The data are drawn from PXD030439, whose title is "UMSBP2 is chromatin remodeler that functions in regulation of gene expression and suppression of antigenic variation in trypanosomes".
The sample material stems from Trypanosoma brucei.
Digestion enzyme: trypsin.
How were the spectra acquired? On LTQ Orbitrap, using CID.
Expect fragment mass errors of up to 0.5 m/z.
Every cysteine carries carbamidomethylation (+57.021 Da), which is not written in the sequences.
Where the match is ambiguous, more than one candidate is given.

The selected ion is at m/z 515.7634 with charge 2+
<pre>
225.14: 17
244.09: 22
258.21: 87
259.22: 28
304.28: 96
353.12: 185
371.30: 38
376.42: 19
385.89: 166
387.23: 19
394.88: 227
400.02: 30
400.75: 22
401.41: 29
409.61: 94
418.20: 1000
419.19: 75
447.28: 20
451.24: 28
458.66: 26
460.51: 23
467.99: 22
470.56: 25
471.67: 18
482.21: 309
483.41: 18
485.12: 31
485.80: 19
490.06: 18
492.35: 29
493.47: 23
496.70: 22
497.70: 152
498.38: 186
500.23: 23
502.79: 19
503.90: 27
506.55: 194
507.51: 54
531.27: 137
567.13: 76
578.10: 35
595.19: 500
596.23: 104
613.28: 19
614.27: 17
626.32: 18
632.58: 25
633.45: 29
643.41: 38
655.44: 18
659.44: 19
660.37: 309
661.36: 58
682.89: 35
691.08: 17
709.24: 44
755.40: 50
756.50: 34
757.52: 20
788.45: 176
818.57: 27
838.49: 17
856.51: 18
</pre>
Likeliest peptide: EIQEINER (confidence 0.99)
Molecular formula: C42H71N13O17
Calculated mass: 1029.5091 Da
Error: +3.1 ppm
Intensity explained: 58%
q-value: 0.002
From protein: Nuclear segregation protein (Tb10.61.2670, Q388I7)
Residues: 192-199
Neutral mass: 1029.512 Da
Order not shown by the fragments: E1-I2, E7-R8
Assignments: 304.28 (y2), 353.12 (b3-H2O), 371.30 (b3), 385.89 (y6-H2O++), 394.88 (y6++), 418.20 (y3), 419.19 (y3 isotope), 482.21 (b4-H2O), 483.41 (b4-H2O isotope), 500.23 (b4), 506.55 (parent-H2O++), 531.27 (y4), 643.41 (y5-NH3), 660.37 (y5), 661.36 (y5 isotope), 788.45 (y6)